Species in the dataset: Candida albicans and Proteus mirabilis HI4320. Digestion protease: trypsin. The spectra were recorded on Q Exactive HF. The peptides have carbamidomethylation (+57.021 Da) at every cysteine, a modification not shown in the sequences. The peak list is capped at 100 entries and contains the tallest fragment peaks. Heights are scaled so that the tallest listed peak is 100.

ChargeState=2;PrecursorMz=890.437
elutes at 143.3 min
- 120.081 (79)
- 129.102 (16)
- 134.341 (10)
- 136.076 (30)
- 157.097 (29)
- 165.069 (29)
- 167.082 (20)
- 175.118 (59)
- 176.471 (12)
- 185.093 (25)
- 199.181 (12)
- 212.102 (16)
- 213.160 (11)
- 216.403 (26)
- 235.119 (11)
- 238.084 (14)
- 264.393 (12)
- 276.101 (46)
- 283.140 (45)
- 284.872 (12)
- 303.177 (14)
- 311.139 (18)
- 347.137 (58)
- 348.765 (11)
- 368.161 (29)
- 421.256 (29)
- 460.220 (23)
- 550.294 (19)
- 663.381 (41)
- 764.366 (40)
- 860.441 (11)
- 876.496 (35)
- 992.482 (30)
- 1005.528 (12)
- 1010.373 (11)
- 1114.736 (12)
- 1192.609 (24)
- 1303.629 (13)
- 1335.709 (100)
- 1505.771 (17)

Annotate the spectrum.
175.118 [y1 +R]; 303.177 [y2 +Q]; 764.366 [y6]; 992.482 [y8 +ID]; 276.101 [b2 +M[Oxidation]Q]; 347.137 [b3 +A]; 460.220 [b4 +L]; 1303.629 [y11-NH3]; 212.102 [b2-CH4SO]; 283.140 [b3-CH4SO]; 120.081 [immonium F]

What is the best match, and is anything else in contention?
M[Oxidation]QALQSIIDNAFEQR - 99%